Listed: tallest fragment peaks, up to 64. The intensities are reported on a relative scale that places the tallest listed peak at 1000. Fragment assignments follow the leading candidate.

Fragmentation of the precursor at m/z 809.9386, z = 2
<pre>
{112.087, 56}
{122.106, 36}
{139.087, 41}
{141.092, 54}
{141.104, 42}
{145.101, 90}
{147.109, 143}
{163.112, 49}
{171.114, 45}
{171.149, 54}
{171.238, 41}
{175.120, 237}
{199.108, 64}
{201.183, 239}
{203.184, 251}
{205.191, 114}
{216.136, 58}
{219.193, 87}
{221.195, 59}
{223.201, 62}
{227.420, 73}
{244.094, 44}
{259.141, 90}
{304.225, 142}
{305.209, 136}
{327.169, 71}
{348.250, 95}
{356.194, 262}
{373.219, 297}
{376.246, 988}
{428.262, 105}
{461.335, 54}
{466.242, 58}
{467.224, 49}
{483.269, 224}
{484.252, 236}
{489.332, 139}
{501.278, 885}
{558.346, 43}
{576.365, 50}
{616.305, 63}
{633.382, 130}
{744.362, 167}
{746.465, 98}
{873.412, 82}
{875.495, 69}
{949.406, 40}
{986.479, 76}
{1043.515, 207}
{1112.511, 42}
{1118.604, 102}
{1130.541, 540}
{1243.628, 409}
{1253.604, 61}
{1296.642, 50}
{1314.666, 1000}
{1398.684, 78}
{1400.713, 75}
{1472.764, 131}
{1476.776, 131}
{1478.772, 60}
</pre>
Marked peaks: y1 (175.12), y3 (373.22), y4 (501.28), y5 (616.31), y6 (744.36), y7 (873.41), y8 (986.48), y9 (1043.52), y10 (1130.54), y11 (1243.63), b1 (376.25), b2 (489.33), b3 (576.37), b4 (633.38), b5 (746.47), b8 (1118.60), y2-NH3 (259.14), y3-NH3 (356.19), y4-H2O (483.27), y4-NH3 (484.25), y10-H2O (1112.51), b3-H2O (558.35), a1 (348.25), a2 (461.34), internal-GL (171.11), internal-PT (199.11), internal-QD (244.09), imm. R-NH3 (112.09)
Best hit: [iTRAQ8plex]-AISGLEQDQPTR, firm
Formula: C61[13C]7H115N20[15N]O24
Monoisotopic mass: 1617.8629 Da
Share of listed intensity explained: 60%
Bonds covered: 10 of 11
Measured neutral mass: 1617.863 Da
Stretches of unproven order: P10-T11

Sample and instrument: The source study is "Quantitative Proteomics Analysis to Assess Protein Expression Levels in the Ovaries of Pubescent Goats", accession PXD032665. Sample species: Capra hircus. The sample: strain: Anhui white goat; material: ovary; itraq mix: prepubertal and pubertal ovaries. Proteolysis was carried out with trypsin. Data were collected on Q Exactive HF.